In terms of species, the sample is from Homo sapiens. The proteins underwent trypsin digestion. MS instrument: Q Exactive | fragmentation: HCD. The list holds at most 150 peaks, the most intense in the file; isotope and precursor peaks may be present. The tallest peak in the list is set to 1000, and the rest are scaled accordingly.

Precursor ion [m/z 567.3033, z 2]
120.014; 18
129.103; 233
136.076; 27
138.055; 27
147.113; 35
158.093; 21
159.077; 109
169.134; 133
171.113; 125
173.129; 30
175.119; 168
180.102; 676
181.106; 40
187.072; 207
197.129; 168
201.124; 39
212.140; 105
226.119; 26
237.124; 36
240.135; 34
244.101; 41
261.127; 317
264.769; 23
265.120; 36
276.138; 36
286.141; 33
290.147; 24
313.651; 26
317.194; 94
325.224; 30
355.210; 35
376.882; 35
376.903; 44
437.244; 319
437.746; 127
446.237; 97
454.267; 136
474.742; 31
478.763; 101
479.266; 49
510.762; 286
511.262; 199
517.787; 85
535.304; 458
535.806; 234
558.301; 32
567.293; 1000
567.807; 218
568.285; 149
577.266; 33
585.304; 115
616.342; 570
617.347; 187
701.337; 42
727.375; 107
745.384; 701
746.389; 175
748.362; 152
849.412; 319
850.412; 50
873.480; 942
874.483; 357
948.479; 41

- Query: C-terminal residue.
  Arginine, symbol R.

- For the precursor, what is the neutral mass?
  The m/z less the proton mass (1.00728), all multiplied by 2, is 1132.592 Da.

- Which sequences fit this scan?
  1. LM[Oxidation]KEGLEAAR [very strong]

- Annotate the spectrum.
  y1-NH3: 158.093
internal EG-CO: 159.077
internal GL: 171.113
y1: 175.119
internal EG: 187.072
b2-CH4SO: 197.129
b2: 261.127
internal M[Oxidation]K: 276.138
y3: 317.194
b3-CH4SO: 325.224
y8 2+: 437.244
y8 2+ iso1: 437.746
y4: 446.237
b4-CH4SO: 454.267
y9-CH4SO 2+: 478.763
y9-CH4SO 2+ iso1: 479.266
y9 2+: 510.762
y9 2+ iso1: 511.262
precursor-CH4SO 2+: 535.304
precursor-CH4SO 2+ iso1: 535.806
precursor-H2O 2+: 558.301
y6: 616.342
y6 iso1: 617.347
y7-H2O: 727.375
y7: 745.384
y7 iso1: 746.389
y8: 873.480
y8 iso1: 874.483

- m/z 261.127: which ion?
  mz=261.127; ion=b2; description=the first 2 residues (LM), charge 1+

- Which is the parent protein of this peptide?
  Betaine--homocysteine S-methyltransferase 1 (BHMT, Q93088), residues 230 to 239.

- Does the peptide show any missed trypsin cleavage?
  Yes; the enzyme missed 1, after K3.

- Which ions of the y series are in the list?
  y1, y3, y4, y6, y7, y8 and y9.